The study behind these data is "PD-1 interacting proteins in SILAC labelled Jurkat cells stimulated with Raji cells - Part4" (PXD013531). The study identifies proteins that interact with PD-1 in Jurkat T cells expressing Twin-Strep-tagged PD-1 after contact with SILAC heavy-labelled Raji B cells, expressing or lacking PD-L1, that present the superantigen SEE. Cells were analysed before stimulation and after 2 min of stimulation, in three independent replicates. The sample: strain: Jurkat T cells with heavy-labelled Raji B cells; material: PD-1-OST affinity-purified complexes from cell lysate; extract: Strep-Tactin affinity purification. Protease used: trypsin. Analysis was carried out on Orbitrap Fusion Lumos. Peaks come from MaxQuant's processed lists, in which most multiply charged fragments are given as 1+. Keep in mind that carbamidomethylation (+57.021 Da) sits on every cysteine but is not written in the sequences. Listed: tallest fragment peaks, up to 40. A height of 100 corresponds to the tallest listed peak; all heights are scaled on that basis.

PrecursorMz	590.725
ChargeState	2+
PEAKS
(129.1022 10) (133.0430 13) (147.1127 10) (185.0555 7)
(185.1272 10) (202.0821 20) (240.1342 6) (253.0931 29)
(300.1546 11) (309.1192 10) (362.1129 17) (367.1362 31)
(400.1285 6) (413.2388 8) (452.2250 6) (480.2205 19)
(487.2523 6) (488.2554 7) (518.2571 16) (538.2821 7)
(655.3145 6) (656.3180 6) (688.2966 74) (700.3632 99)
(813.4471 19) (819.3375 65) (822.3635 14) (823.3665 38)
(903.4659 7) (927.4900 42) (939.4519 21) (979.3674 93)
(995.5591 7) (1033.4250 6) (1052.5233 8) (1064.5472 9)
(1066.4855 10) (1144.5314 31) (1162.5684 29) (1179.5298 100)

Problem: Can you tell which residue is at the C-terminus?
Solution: Arginine [R].

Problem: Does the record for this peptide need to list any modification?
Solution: Modified: yes (a heavy SILAC label on R9).

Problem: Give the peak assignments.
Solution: y1 at 185.13, y2 at 300.15, y3 at 413.24, y5 at 688.30, y6 at 819.34, y7 at 979.37, b2 at 202.08, b3 at 362.11, b2-NH3 at 185.06, imm C(cam) at 133.04

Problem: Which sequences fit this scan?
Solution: SNCMDCLDR[+10.0083], probability 99%

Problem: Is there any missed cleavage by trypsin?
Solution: Missed cleavages: none.

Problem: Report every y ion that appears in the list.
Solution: y1, y2, y3, y5, y6 and y7.